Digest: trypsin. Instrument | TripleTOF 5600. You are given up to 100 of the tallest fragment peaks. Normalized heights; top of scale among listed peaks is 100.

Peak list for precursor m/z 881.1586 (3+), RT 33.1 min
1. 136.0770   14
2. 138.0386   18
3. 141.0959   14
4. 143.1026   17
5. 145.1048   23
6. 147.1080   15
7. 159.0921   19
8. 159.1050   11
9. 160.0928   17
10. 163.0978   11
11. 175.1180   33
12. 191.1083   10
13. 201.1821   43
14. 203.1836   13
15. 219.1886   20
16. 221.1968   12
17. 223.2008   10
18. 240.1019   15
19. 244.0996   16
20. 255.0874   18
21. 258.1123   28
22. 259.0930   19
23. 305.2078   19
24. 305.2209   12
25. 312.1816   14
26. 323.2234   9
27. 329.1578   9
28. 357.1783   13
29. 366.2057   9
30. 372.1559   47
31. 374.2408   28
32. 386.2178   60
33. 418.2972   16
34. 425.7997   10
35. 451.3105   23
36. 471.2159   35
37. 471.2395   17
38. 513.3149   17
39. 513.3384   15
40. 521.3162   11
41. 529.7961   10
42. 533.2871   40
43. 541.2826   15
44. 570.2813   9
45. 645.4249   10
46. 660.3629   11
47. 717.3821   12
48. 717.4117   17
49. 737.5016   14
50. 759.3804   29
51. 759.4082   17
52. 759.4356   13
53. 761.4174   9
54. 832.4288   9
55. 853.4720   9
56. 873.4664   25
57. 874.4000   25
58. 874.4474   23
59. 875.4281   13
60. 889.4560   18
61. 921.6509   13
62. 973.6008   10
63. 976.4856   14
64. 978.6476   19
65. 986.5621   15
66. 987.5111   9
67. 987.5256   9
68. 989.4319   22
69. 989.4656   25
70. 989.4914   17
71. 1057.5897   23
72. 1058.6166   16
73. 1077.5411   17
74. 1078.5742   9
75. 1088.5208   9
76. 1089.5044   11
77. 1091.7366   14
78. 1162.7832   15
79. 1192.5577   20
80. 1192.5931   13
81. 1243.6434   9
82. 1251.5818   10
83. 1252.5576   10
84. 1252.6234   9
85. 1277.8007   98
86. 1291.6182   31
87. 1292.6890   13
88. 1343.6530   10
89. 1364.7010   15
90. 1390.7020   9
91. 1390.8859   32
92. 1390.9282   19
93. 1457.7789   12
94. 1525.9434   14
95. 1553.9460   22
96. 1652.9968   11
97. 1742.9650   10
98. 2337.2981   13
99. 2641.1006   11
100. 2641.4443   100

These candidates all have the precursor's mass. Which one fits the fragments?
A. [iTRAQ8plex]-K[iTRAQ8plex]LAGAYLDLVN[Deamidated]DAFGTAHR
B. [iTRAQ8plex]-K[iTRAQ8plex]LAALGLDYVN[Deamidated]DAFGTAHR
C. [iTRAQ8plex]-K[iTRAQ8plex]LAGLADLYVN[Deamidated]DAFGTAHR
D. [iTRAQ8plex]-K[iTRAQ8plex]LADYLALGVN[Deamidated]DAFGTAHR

C, that is, [iTRAQ8plex]-K[iTRAQ8plex]LAGLADLYVN[Deamidated]DAFGTAHR. Matching the b and y ions to the spectrum gives 13 for A, 15 for B, 18 for C and 12 for D.

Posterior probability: 0.98
Labelled peaks:
immonium Y: 136.08
y1: 175.12
y2: 312.18
internal GLAD: 357.18
b2++: 425.80
y5: 541.28
b1: 737.50
y7: 759.38
y8: 874.40
b3: 921.65
b4: 978.65
y9: 989.43
y10: 1088.52
b5: 1091.74
b6: 1162.78
y11: 1251.58
b7: 1277.80
b8: 1390.89
a9: 1525.94
b9: 1553.95
b10: 1653.00
prec: 2641.44